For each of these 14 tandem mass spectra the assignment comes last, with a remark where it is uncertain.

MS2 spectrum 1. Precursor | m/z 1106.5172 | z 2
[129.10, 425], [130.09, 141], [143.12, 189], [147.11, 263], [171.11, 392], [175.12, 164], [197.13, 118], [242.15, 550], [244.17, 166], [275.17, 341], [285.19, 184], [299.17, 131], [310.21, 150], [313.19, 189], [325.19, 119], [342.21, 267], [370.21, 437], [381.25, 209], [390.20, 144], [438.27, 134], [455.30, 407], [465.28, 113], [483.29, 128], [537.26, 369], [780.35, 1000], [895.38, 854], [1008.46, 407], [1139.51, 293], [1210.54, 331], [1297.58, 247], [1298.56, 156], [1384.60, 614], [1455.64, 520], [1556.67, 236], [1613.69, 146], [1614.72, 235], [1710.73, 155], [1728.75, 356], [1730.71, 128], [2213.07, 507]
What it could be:
1. GLAAGLN(deam)GTASSAMIDGGEFDGAK via the M+1 peak (good)
Bonds covered: 19 of 23
Fragment ions:
147.11 y1
275.17 y3
390.20 y4
537.26 y5
780.35 y8
895.38 y9
1008.46 y10
1139.51 y11
1210.54 y12
1297.58 y13
1384.60 y14
1455.64 y15
1556.67 y16
1613.69 y17
1728.75 y18
171.11 b2
242.15 b3
313.19 b4
370.21 b5
483.29 b6
129.10 y1-H2O
130.09 y1-NH3
1710.73 y18-H2O
465.28 b6-H2O
143.12 a2
285.19 a4
342.21 a5
455.30 a6

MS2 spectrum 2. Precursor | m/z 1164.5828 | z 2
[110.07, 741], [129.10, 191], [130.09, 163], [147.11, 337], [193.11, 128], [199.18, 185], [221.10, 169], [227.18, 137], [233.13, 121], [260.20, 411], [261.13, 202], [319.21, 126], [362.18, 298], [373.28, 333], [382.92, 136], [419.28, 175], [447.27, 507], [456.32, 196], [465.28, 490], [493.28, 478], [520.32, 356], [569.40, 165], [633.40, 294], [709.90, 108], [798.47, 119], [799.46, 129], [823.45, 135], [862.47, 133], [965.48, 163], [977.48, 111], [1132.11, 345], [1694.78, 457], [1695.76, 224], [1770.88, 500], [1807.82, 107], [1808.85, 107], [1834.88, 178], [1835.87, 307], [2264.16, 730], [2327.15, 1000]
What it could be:
1. WRIFASTEVM(ox)LQWVYPER via the M+1 peak (tentative)
2. IGSC(cam)DFPKEIAHAMNFHLLK (speculative)
More than one peptide fits the precursor and some of the fragments.
Fragment ions, assuming the first:
977.48 y7
862.47 b7
2327.15 p

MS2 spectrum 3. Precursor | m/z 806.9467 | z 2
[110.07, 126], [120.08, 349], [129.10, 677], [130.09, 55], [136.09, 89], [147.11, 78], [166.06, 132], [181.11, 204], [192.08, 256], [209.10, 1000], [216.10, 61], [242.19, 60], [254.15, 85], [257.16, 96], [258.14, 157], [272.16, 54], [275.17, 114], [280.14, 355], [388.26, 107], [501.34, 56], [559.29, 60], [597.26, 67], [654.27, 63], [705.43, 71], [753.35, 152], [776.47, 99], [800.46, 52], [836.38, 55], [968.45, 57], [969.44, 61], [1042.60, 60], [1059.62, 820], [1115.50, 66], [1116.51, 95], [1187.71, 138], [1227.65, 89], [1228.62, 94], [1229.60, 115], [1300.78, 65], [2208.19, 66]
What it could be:
1. ALSLPTGLGIVC(cam)ASPR via the M+1 peak (tentative)
2. HLVVSASSSEQVLQK via the M+1 peak (speculative)
More than one peptide fits the precursor and some of the fragments.
Fragment ions, assuming the first:
1227.65 y12
272.16 b3
254.15 b3-H2O

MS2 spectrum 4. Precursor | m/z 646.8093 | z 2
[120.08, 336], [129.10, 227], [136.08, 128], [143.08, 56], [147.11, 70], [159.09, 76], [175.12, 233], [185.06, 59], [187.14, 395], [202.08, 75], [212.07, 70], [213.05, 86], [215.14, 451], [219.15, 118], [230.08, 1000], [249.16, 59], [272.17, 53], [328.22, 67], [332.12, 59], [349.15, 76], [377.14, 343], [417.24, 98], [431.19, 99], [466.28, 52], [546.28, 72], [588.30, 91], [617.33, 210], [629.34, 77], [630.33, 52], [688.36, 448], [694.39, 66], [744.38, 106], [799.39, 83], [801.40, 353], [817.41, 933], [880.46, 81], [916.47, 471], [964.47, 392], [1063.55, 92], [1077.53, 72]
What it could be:
1. N(deam)NFVEAAELER (tentative)
2. NN(deam)FVEAAELER (tentative)
These differ only in where the modification sits.
Fragment ions, assuming the first:
175.12 y1
417.24 y3
546.28 y4
617.33 y5
688.36 y6
817.41 y7
916.47 y8
1063.55 y9
230.08 b2
377.14 b3
799.39 y7-H2O
212.07 b2-H2O
213.05 b2-NH3
202.08 a2
349.15 a3
143.08 int(AA)
120.08 imm F

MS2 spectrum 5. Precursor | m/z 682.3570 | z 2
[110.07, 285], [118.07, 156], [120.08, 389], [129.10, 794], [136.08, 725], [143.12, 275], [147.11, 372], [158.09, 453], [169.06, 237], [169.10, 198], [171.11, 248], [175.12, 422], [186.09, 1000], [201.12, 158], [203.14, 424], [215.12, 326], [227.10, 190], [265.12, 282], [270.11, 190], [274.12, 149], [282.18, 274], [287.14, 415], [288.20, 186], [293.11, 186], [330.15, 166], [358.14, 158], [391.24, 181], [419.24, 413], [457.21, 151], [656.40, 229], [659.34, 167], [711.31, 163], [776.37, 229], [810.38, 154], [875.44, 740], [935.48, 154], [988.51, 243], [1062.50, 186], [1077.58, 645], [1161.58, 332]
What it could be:
1. NATPALHPEMVLA (fair)
Fragment ions:
203.14 y2
659.34 y6
1077.58 y10
186.09 b2
287.14 b3
1062.50 b10
1161.58 b11
169.06 b2-NH3
270.11 b3-NH3
158.09 a2
282.18 int(PAL)
358.14 int(PEM)
419.24 int(PALH)
457.21 int(PEMV)
110.07 imm H

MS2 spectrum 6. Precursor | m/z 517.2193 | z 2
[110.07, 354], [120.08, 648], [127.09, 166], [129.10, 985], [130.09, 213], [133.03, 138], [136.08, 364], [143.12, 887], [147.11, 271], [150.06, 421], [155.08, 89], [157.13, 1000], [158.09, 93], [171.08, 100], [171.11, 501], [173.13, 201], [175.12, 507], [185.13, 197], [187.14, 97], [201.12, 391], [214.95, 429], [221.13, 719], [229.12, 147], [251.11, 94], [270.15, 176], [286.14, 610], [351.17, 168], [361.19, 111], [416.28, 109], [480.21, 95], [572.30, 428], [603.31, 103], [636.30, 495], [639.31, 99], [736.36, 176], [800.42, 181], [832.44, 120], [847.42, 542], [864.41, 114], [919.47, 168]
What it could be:
1. KYDFDNTM (tentative)
Fragment ions:
150.06 y1
251.11 y2
120.08 imm F
136.08 imm Y

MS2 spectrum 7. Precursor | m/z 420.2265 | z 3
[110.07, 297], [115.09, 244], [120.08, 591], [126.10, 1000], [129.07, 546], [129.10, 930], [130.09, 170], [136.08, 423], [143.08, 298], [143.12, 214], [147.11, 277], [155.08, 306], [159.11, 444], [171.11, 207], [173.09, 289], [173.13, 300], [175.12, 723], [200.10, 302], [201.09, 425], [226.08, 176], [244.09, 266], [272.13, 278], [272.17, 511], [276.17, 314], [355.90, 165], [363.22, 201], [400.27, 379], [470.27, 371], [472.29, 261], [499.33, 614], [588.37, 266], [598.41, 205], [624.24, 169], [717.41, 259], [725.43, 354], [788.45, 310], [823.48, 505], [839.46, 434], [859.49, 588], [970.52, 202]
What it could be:
1. AGAAEAAEAELKK (firm)
Bonds covered: 7 of 12
Fragment ions:
147.11 y1
588.37 y5
717.41 y6
788.45 y7
859.49 y8
129.07 b2
200.10 b3
129.10 y1-H2O
130.09 y1-NH3
970.52 y9-H2O

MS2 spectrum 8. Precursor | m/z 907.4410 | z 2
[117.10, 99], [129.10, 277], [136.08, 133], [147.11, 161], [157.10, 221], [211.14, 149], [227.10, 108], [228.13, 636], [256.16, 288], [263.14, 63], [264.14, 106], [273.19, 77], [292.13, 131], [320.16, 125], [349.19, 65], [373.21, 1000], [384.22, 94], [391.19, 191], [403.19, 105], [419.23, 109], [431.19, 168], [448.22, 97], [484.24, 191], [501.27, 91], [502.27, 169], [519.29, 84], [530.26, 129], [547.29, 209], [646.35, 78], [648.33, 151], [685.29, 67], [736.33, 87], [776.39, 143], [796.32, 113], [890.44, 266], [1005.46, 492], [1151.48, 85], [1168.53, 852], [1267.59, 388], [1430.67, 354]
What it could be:
1. GVVQYVYN(deam)NQFQPEK (good)
Bonds covered: 12 of 14
Fragment ions:
147.11 y1
373.21 y3
501.27 y4
648.33 y5
776.39 y6
890.44 y7
1005.46 y8
1168.53 y9
1267.59 y10
1430.67 y11
157.10 b2
256.16 b3
384.22 b4
547.29 b5
484.24 y4-NH3
530.26 b5-NH3
129.10 a2
519.29 a5
227.10 int(PE)
228.13 int(VQ)
263.14 int(YV)
264.14 int(QY-CO)
292.13 int(QY)
136.08 imm Y

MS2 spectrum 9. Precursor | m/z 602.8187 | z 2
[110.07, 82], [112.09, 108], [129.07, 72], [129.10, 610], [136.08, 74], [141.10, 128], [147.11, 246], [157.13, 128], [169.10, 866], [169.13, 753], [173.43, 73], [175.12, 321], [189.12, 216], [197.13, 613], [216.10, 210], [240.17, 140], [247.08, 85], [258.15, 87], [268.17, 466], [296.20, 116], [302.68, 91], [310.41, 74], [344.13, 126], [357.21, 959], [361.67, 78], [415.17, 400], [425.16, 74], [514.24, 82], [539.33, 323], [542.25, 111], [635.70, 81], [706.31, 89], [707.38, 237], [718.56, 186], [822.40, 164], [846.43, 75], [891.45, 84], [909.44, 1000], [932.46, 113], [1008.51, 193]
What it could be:
1. VPVSN(deam)GLQYAR (firm)
Bonds covered: 5 of 10
Fragment ions:
175.12 y1
707.38 y6
822.40 y7
909.44 y8
1008.51 y9
197.13 b2
296.20 b3
169.13 a2
112.09 imm R-NH3
136.08 imm Y

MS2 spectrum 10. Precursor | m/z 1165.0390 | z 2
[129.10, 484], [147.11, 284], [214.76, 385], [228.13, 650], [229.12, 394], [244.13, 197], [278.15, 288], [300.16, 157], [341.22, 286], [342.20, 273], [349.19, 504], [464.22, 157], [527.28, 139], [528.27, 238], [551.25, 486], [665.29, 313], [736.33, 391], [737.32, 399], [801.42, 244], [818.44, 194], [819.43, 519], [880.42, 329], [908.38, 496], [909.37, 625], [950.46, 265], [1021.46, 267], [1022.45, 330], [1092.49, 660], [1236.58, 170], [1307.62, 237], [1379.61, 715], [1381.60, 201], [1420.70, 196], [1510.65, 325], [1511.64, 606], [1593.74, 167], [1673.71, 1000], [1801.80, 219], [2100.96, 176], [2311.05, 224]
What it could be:
1. VQ(deam)LADKYMSEAALGDANSDAMK (fair)
2. VQLADKYMSEAALGDANSDAMK via the M+1 peak (speculative)
The 1 Da shift has two readings: isotope or deamidation.
Fragment ions, assuming the first:
147.11 y1
278.15 y2
349.19 y3
464.22 y4
551.25 y5
665.29 y6
736.33 y7
908.38 y9
1021.46 y10
1092.49 y11
1379.61 y14
1510.65 y15
1673.71 y16
1801.80 y17
2100.96 y20
229.12 b2
342.20 b3
528.27 b5
819.43 b7
950.46 b8
1593.74 b15
129.10 y1-H2O
801.42 b7-H2O
244.13 int(DK)
300.16 int(LAD)

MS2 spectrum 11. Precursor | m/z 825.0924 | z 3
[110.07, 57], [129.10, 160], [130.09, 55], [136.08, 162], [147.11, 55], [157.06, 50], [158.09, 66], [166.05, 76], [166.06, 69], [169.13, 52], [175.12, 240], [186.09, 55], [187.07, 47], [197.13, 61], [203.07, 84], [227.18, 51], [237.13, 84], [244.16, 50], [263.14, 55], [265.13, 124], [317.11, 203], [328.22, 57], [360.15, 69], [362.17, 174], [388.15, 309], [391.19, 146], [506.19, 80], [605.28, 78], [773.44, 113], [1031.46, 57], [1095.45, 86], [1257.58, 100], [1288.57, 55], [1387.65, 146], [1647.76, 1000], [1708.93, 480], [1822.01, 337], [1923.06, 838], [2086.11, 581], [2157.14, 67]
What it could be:
1. SDNAYTIYQQHLAS(fo)RPVNVLR (speculative)
Fragment ions:
175.12 y1
1708.93 y14
1822.01 y15
1923.06 y16
2086.11 y17
2157.14 y18
203.07 b2
317.11 b3
388.15 b4
158.09 y1-NH3
360.15 a4
169.13 int(PV-CO)
186.09 int(NA)
187.07 int(AS(fo))
197.13 int(PV)
110.07 imm H
136.08 imm Y

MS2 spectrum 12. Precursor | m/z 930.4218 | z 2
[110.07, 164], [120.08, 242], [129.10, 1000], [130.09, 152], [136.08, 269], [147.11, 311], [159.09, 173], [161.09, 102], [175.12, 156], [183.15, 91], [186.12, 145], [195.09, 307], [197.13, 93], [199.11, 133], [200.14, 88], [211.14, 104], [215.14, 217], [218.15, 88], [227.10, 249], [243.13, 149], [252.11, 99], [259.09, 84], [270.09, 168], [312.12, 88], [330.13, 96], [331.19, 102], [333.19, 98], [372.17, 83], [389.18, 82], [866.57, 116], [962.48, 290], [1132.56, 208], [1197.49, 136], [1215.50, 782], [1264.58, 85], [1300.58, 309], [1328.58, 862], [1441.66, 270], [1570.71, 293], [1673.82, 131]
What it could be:
1. GHGVW(kyn)HFDQM(ox)LLEEAA (speculative)
2. GHGVW(kyn)H(ox)FDQMLLEEAA (speculative)
These differ only in where the modification sits.
Fragment ions, assuming the first:
161.09 y2
195.09 b2
252.11 b3
1215.50 b10
1328.58 b11
1441.66 b12
1570.71 b13
1197.49 b10-H2O
1264.58 b11-CH4SO
1300.58 a11
312.12 int(EEA-H2O)
330.13 int(EEA)
389.18 int(QM(ox)L)
110.07 imm H
120.08 imm F
159.09 imm W

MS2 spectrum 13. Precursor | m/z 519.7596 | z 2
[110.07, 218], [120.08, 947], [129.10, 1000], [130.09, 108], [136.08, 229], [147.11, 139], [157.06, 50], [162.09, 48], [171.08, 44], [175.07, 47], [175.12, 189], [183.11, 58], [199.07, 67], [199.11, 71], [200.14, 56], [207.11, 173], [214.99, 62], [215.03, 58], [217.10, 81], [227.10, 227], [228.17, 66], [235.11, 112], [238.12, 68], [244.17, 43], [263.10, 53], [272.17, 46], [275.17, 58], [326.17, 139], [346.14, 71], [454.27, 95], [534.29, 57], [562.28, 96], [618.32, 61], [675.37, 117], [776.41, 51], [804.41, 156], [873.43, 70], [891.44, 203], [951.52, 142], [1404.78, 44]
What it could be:
1. FSELTS(fo)AGAK (tentative)
2. FSELT(fo)SAGAK (speculative)
These differ only in where the modification sits.
Fragment ions, assuming the first:
147.11 y1
275.17 y3
562.28 y6
675.37 y7
804.41 y8
891.44 y9
235.11 b2
129.10 y1-H2O
130.09 y1-NH3
200.14 y2-H2O
873.43 y9-H2O
217.10 b2-H2O
346.14 b3-H2O
207.11 a2
120.08 imm F

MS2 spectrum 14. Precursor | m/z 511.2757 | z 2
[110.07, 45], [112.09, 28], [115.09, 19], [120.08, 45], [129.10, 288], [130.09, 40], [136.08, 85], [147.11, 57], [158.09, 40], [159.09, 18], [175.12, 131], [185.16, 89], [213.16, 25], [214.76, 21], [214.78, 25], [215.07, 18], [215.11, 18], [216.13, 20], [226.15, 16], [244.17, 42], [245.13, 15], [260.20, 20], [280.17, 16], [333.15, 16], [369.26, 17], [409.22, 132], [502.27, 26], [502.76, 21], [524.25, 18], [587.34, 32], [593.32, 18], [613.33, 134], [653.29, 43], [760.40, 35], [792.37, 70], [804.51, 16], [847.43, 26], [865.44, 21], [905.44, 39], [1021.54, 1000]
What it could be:
1. VIREDFSR (firm)
Bonds covered: 6 of 7
Fragment ions:
175.12 y1
409.22 y3
524.25 y4
653.29 y5
213.16 b2
369.26 b3
613.33 b5
760.40 b6
847.43 b7
158.09 y1-NH3
245.13 y2-NH3
792.37 y6-NH3
905.44 y7-NH3
185.16 a2
502.27 p-H2O^2
502.76 p-NH3^2
1021.54 p
112.09 imm R-NH3
120.08 imm F

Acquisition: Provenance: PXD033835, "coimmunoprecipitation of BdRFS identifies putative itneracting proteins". This sample is of Brachypodium distachyon origin. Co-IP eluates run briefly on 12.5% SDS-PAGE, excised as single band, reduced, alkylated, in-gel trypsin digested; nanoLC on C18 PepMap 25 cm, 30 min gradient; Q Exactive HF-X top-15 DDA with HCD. Peptides were generated by digestion with trypsin. Peaks come from MaxQuant's processed lists, in which most multiply charged fragments are given as 1+.